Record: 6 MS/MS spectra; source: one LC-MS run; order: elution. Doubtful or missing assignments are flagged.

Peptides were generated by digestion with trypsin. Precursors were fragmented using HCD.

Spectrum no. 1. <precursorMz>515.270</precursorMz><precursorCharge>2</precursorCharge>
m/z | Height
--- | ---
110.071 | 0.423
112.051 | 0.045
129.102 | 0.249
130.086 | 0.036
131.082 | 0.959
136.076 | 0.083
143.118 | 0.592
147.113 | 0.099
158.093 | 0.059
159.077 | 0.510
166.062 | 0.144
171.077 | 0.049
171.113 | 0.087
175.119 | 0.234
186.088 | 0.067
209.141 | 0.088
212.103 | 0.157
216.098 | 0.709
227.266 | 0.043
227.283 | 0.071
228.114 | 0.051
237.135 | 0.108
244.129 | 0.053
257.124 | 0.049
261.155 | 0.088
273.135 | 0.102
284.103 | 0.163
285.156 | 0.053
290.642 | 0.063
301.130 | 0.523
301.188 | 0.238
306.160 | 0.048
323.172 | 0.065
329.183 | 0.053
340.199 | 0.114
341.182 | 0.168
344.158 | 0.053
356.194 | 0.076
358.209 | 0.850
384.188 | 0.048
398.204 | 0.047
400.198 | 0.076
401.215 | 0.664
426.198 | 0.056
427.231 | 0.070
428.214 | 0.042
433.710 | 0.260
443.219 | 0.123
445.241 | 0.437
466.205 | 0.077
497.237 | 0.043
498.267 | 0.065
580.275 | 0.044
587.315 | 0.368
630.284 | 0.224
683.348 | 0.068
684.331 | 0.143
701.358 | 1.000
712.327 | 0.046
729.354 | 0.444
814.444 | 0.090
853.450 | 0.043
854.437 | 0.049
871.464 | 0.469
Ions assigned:
* 129.102 = y1-H2O
* 130.086 = y1-NH3
* 131.082 = a2
* 143.118 = GI-CO internal
* 147.113 = y1
* 158.093 = NA-CO internal
* 159.077 = b2
* 171.113 = GI internal
* 186.088 = NA internal
* 212.103 = PN internal
* 216.098 = b3
* 244.129 = y2-NH3
* 257.124 = NAA internal
* 261.155 = y2
* 285.156 = y6-H2O 2+
* 301.188 = a4
* 329.183 = b4
* 340.199 = y3-H2O
* 341.182 = y3-NH3
* 344.158 = NAAS internal
* 356.194 = AGIN internal
* 358.209 = y3
* 426.198 = b5-NH3
* 427.231 = y4-H2O
* 428.214 = y4-NH3
* 445.241 = y4
* 497.237 = b6-NH3
* 498.267 = y5-H2O
* 587.315 = y6
* 683.348 = y7-H2O
* 684.331 = y7-NH3
* 701.358 = y7
* 814.444 = y8
* 853.450 = y9-H2O
* 854.437 = y9-NH3
* 871.464 = y9
Peptide call: SAGINAASPNK
Confidence: near certain
Monoisotopic mass: 1028.5251 Da; Bond coverage: 8 of 10; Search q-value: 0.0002; Order not fixed by the main ion series: S1-A2

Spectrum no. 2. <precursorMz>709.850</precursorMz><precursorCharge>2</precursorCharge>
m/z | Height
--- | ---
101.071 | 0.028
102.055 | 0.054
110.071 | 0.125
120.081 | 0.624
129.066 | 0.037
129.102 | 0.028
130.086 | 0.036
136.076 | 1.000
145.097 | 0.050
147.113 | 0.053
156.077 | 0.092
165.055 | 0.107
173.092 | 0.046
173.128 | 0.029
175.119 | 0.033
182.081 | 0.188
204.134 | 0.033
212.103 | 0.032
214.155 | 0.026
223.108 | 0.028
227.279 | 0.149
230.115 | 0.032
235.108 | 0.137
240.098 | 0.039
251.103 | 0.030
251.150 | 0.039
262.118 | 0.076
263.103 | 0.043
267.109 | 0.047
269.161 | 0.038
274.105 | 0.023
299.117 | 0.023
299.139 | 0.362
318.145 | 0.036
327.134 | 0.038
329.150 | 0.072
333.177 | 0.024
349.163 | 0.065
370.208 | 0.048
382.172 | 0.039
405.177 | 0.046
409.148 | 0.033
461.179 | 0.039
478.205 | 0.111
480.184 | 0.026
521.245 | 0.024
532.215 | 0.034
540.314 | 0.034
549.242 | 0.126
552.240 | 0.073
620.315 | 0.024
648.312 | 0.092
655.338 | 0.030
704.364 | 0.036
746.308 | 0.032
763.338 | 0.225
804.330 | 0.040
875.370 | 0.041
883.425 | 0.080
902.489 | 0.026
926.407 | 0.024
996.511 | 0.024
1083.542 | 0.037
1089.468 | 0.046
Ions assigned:
* 110.071 = immonium H
* 136.076 = immonium Y
* 145.097 = a2
* 156.077 = y1
* 173.092 = b2
* 251.150 = y2-H2O
* 269.161 = y2
* 318.145 = b3-H2O
* 370.208 = y3
* 405.177 = b4-H2O
* 540.314 = y5
* 655.338 = y6
* 883.425 = y8
* 996.511 = y9
* 1083.542 = y10
Peptide call: ATYSINNDGITLH
Confidence: near certain
Monoisotopic mass: 1417.6838 Da; Bond coverage: 9 of 12; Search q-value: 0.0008; Order not fixed by the main ion series: A1-T2, G9-I10

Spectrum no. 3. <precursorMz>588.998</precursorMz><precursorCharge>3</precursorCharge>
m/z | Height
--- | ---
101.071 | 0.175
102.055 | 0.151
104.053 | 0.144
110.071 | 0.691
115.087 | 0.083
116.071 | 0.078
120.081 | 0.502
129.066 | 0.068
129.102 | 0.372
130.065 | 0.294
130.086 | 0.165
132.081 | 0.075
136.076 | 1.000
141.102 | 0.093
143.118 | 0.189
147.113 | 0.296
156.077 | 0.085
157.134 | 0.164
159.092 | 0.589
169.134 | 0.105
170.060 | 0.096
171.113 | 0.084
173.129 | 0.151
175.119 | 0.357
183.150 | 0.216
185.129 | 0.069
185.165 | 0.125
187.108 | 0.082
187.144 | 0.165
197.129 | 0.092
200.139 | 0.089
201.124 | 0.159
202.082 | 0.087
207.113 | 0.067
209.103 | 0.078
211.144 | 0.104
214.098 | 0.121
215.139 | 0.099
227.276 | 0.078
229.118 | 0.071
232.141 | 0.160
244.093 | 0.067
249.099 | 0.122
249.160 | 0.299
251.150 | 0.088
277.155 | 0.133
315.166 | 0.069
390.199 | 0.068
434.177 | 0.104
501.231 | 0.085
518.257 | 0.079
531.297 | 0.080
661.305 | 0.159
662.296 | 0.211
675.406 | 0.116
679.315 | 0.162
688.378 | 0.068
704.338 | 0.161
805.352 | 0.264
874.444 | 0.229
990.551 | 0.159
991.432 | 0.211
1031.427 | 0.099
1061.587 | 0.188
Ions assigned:
* 102.055 = immonium E
* 110.071 = immonium H
* 136.076 = immonium Y
* 175.119 = y1
* 249.160 = a2
* 277.155 = b2
* 315.166 = LSN internal
* 531.297 = y9 2+
* 675.406 = y5
* 688.378 = y12 2+
* 990.551 = y8
* 1061.587 = y9
Peptide call: LYLSNIASEVHLIHR
Confidence: likely

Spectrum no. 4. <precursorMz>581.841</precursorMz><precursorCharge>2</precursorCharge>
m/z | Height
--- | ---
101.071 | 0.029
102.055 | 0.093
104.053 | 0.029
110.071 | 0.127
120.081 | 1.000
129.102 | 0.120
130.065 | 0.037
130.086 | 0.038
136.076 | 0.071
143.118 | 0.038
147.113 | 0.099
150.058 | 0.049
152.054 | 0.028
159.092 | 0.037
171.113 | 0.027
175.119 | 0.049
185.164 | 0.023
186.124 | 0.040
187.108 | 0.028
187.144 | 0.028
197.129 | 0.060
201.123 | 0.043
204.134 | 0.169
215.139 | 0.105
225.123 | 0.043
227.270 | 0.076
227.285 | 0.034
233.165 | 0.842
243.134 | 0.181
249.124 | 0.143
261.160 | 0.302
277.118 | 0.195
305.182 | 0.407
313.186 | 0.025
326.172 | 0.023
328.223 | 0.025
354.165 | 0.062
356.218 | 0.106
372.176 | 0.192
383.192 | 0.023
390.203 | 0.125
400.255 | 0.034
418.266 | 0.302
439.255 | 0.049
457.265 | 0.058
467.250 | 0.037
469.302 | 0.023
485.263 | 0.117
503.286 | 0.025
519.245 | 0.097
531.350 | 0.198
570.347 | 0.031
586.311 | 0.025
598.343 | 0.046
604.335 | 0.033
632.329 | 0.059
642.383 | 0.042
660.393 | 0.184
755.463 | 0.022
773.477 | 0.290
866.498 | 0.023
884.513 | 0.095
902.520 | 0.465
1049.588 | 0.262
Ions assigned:
* 102.055 = immonium E
* 120.081 = immonium F
* 129.102 = y1-H2O
* 130.086 = y1-NH3
* 147.113 = y1
* 186.124 = y2-H2O
* 187.108 = y2-NH3
* 187.144 = LT-CO internal
* 197.129 = LT-H2O internal
* 204.134 = y2
* 215.139 = LT internal
* 225.123 = EL-H2O internal
* 233.165 = a2
* 243.134 = EL internal
* 249.124 = FE-CO internal
* 261.160 = b2
* 277.118 = FE internal
* 305.182 = y3
* 328.223 = ILT internal
* 354.165 = ELE-H2O internal
* 356.218 = LEI internal
* 372.176 = ELE internal
* 390.203 = b3
* 400.255 = y4-H2O
* 418.266 = y4
* 457.265 = EILT internal
* 469.302 = LEIL internal
* 485.263 = ELEI internal
* 503.286 = b4
* 519.245 = FELE internal
* 531.350 = y5
* 604.335 = a5
* 632.329 = b5
* 642.383 = y6-H2O
* 660.393 = y6
* 755.463 = y7-H2O
* 773.477 = y7
* 884.513 = y8-H2O
* 902.520 = y8
* 1049.588 = y9
Peptide call: IFELEILTGK
Confidence: near certain
Monoisotopic mass: 1161.6645 Da; Bond coverage: 9 of 9; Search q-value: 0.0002; Order not fixed by the main ion series: none

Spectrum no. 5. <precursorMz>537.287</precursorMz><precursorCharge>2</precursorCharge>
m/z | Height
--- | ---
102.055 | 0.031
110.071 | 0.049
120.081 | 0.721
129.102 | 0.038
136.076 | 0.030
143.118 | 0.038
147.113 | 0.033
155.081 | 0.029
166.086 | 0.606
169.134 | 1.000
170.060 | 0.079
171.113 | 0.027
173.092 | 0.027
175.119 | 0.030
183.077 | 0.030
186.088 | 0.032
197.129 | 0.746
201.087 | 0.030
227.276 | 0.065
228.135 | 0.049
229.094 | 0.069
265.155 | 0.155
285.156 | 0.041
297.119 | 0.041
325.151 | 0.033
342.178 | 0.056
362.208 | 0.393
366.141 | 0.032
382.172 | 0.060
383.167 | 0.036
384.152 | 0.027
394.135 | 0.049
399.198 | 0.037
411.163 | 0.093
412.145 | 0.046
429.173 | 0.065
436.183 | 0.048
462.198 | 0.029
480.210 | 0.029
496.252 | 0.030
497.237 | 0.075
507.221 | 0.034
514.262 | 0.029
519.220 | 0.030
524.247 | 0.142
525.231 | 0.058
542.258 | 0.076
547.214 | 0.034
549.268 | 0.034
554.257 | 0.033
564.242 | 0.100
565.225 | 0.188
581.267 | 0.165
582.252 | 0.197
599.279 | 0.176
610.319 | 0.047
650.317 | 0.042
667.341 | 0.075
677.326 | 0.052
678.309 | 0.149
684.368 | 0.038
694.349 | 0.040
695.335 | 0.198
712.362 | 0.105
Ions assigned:
* 102.055 = a1
* 120.081 = immonium F
* 143.118 = LG-CO internal
* 166.086 = y1
* 169.134 = PV-CO internal
* 171.113 = LG internal
* 173.092 = a2
* 183.077 = b2-H2O
* 186.088 = AN internal
* 197.129 = PV internal
* 201.087 = b2
* 228.135 = NL internal
* 229.094 = NN internal
* 265.155 = y2
* 285.156 = NLG internal
* 297.119 = b3-H2O
* 342.178 = NNL internal
* 362.208 = y3
* 399.198 = NNLG internal
* 411.163 = b4-H2O
* 412.145 = b4-NH3
* 429.173 = b4
* 514.262 = a5
* 524.247 = b5-H2O
* 525.231 = b5-NH3
* 542.258 = b5
* 581.267 = b6-H2O
* 582.252 = b6-NH3
* 599.279 = b6
* 684.368 = a7
* 694.349 = b7-H2O
* 695.335 = b7-NH3
* 712.362 = b7
Peptide call: EANNLGIPVF
Confidence: near certain
Monoisotopic mass: 1072.5553 Da; Bond coverage: 7 of 9; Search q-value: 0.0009; Order not fixed by the main ion series: E1-A2

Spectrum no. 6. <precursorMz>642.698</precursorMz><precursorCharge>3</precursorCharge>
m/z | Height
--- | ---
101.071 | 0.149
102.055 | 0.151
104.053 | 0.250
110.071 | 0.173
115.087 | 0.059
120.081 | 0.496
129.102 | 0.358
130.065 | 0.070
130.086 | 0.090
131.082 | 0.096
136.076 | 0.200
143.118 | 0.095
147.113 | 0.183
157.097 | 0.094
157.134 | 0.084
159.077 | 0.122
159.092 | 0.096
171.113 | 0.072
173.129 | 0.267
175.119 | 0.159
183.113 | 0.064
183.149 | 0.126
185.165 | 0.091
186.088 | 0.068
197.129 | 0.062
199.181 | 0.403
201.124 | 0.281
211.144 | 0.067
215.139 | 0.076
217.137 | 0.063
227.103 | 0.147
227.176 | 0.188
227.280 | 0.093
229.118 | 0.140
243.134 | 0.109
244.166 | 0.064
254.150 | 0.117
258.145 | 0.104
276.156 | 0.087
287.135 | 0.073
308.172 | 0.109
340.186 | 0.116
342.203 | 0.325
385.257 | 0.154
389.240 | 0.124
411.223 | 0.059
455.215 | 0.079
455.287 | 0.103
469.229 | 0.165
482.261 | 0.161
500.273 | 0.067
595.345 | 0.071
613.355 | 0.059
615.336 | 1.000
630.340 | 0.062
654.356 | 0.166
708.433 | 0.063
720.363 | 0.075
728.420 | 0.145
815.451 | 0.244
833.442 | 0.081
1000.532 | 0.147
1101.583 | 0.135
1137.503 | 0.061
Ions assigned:
* 101.071 = immonium Q
* 102.055 = immonium E
* 129.102 = y1-H2O
* 130.086 = y1-NH3
* 147.113 = y1
* 199.181 = a2
* 227.176 = b2
* 258.145 = y2-H2O
* 276.156 = y2
* 287.135 = TGQ internal
* 308.172 = y5 2+
* 340.186 = IPE internal
* 342.203 = b3
* 389.240 = y3
* 455.287 = b4
* 469.229 = PELE internal
* 500.273 = y4-H2O
* 615.336 = y5
* 708.433 = b7-H2O
* 728.420 = y6
* 815.451 = y7
* 1000.532 = y9
* 1101.583 = y10
Peptide call: LLDILSAVTGQSIPELEK
Confidence: near certain
Monoisotopic mass: 1925.0721 Da; Bond coverage: 11 of 17; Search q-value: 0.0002; Order not fixed by the main ion series: L5-V8, G10-Q11, P14-E15